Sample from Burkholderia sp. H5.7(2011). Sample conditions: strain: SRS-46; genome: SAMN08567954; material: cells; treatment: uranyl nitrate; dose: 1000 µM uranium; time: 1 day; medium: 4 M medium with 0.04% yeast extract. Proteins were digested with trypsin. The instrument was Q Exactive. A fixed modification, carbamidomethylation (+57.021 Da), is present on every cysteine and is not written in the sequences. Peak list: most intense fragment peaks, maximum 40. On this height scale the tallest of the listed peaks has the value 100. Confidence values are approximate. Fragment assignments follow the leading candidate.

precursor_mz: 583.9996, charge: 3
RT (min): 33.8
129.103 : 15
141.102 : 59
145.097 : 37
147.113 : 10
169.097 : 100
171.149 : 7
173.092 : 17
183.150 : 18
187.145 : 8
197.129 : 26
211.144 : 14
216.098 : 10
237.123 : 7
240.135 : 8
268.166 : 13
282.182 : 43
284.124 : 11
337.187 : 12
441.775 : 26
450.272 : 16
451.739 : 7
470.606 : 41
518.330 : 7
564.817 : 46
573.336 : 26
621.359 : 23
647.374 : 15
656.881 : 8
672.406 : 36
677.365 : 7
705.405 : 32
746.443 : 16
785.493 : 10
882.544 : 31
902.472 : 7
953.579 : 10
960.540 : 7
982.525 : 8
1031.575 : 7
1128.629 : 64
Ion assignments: 147.113: y1 | 145.097: y3^2 | 518.330: y5 | 647.374: y6 | 746.443: y7 | 960.540: y9 | 1031.575: y10 | 1128.629: y11 | 564.817: y11^2 | 621.359: y12^2 | 656.881: y13^2 | 705.405: y14^2 | 173.092: b2 | 129.103: y1-H2O | 240.135: int(APA) | 282.182: int(PAL) | 284.124: int(PAD) | 337.187: int(APAP) | 450.272: int(PAPAL)
Call: TAPAPALPADVVEKTAAK
Certainty: 99%
Calculated monoisotopic mass: 1748.9672 Da; Error: +5.5 ppm; Bonds covered: 12 of 17; Precursor neutral mass: 1748.977 Da
Apparently also in the isolation window: LTAPIVGAGAVAK (2+), giving 573.336: y7 | 672.406: y8 | 785.493: y9 | 882.544: y10 | 953.579: y11